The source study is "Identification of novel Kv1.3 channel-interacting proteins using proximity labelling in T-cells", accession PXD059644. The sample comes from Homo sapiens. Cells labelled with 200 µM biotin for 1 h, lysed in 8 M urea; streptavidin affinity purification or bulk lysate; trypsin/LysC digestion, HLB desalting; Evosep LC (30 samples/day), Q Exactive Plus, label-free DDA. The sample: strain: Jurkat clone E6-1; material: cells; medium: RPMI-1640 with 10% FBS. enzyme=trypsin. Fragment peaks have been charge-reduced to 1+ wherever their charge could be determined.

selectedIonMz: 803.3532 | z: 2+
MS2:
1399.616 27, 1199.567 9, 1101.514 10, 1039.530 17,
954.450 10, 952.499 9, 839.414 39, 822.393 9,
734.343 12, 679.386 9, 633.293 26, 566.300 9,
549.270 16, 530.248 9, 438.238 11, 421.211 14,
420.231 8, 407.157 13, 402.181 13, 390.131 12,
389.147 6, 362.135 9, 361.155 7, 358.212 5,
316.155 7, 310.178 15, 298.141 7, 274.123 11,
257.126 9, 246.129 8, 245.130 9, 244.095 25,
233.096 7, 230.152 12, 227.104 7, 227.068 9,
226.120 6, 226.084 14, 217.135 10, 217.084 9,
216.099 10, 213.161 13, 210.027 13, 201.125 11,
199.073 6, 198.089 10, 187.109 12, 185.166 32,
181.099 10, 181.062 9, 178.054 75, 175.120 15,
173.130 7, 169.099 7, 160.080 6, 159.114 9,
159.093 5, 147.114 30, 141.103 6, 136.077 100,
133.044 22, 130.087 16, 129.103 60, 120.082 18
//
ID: QDYC[+57.0215]SIC[+57.0215]LQQYK
Conf.: 99%
Chemical formula: C68H104N18O23S2
Precursor error: -2.8 ppm
Intensity explained: 56%
Backbone bonds with an ion: 10 of 11
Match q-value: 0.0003
Species: Homo sapiens
Measured neutral mass: 1604.692 Da
Residues whose order the peaks leave open: Q1-D2
Peak annotations: {"129.103": "y1-18", "130.087": "y1-17", "133.044": "imm C(cam)", "136.077": "imm Y", "147.114": "y1", "173.130": "internal-SI-28", "201.125": "internal-SI", "216.099": "a2", "226.084": "b2-18", "227.068": "b2-17", "244.095": "b2", "246.129": "internal-IC[+57.0215]-28", "257.126": "internal-QQ", "274.123": "internal-IC[+57.0215]", "310.178": "y2", "361.155": "internal-C[+57.0215]SI", "389.147": "b3-18", "390.131": "b3-17", "402.181": "internal-C[+57.0215]LQ", "407.157": "b3", "421.211": "y3-17", "438.238": "y3", "549.270": "y4-17", "566.300": "y4", "679.386": "y5", "822.393": "y6-17", "839.414": "y6", "952.499": "y7", "1039.530": "y8", "1199.567": "y9"}